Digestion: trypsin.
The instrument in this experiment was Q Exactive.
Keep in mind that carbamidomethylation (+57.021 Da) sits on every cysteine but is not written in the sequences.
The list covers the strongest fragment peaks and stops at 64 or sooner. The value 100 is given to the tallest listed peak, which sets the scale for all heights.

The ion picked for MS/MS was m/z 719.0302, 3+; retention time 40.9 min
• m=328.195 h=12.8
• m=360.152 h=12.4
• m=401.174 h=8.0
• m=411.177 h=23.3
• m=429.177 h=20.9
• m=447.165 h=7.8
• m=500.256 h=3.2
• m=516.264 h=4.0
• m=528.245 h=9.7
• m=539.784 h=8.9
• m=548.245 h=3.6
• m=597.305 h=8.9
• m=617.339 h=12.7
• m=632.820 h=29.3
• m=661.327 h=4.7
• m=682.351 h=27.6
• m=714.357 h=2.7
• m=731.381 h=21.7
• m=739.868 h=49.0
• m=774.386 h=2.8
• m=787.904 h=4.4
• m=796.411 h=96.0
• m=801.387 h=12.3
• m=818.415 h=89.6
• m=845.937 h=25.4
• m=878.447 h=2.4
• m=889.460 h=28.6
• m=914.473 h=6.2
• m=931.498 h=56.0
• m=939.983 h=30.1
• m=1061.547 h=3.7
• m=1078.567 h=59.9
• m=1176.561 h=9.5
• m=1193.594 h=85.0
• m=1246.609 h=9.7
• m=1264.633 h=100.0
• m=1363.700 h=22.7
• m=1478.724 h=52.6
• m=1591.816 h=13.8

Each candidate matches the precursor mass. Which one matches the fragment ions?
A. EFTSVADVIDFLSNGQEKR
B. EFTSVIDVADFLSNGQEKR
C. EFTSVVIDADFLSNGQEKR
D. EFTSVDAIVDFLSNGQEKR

Final answer: B, EFTSVIDVADFLSNGQEKR.

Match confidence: 0.99
Ions assigned:
ion	m/z
internal NGQE	429.177
y9^2	539.784
y10^2	597.305
y5	617.339
y11^2	632.820
y12^2	682.351
y6-17	714.357
y6	731.381
y13^2	739.868
y14-17^2	787.904
y14^2	796.411
y7-17	801.387
y7	818.415
y15^2	845.937
y16^2	889.460
y8-17	914.473
y8	931.498
y17^2	939.983
y9-17	1061.547
y9	1078.567
y10-17	1176.561
y10	1193.594
y11	1264.633
y12	1363.700
y13	1478.724
y14	1591.816